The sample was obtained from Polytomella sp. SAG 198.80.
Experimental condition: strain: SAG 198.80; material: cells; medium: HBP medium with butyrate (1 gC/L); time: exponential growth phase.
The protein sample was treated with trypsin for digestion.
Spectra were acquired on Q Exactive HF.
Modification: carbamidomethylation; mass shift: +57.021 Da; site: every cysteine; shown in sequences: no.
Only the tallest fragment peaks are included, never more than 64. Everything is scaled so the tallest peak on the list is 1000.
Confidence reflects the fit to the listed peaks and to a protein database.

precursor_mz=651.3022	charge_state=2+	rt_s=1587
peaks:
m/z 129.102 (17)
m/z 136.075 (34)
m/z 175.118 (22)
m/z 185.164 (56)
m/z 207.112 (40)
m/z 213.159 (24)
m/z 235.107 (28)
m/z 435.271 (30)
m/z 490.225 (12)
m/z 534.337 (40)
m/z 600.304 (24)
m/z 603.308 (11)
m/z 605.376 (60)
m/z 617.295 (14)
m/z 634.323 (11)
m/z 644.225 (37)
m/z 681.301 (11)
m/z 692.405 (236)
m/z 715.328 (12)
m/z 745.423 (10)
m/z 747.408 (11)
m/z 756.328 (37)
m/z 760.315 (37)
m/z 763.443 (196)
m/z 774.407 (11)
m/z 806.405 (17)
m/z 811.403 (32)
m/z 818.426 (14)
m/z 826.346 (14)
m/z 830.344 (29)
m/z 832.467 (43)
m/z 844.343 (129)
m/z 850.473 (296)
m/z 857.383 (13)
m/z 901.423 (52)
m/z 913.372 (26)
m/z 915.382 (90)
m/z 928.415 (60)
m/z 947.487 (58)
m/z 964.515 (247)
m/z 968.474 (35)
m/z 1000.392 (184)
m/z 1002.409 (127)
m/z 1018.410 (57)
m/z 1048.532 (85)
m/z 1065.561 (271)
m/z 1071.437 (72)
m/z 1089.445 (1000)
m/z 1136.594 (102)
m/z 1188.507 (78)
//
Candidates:
* LVSSASLGCVTDA with a sodium ion in place of a proton (+21.982 Da) (unlocalised), 0.90
Protein match: dihydroxy-acid dehydratase (PPAR00522_LOCUS10829, A0A7S0YG48)
Protein positions: 589-601
Measured neutral mass: 1300.590 Da
What each peak is: 1089.445 -> y11, 844.343 -> y8, 1002.409 -> y10, 915.382 -> y9, 1188.507 -> y12, 1071.437 -> y11-H2O, 185.164 -> a2, 644.225 -> y6, 213.159 -> b2